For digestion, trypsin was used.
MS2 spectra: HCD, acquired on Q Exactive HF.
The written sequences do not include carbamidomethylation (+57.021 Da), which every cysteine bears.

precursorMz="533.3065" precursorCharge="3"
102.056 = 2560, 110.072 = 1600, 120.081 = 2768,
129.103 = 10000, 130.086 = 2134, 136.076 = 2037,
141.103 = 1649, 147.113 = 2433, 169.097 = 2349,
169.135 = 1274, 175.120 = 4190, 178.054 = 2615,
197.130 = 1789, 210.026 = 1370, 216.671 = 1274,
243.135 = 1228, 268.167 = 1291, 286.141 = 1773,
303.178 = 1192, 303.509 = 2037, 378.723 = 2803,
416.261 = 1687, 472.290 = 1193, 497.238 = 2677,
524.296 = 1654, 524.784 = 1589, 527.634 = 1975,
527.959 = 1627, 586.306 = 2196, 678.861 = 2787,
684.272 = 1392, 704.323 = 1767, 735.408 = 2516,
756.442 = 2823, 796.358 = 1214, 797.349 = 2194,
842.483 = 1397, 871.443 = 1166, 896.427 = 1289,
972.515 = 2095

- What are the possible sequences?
    KLGDLVSEPDKLAGR (confidence 0.99)

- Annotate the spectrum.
  imm E = 102.056; b3-H2O++ = 141.103; y1 = 175.120; internal LGD = 286.141; y3 = 303.178; y7++ = 378.723; y4 = 416.261; precursor-NH3+++ = 527.634; y13++ = 678.861; y14++ = 735.408; y7 = 756.442; y9 = 972.515

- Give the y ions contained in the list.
  y1, y3, y4, y7, y9, y13 and y14.

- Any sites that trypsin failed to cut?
  2; cleavage was missed after K1 and K11.

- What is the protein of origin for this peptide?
  Phosphoribosylaminoimidazole-succinocarboxamide synthase (purC, A0ABT6TMV8, Cohnella hashimotonis), residues 85 to 99.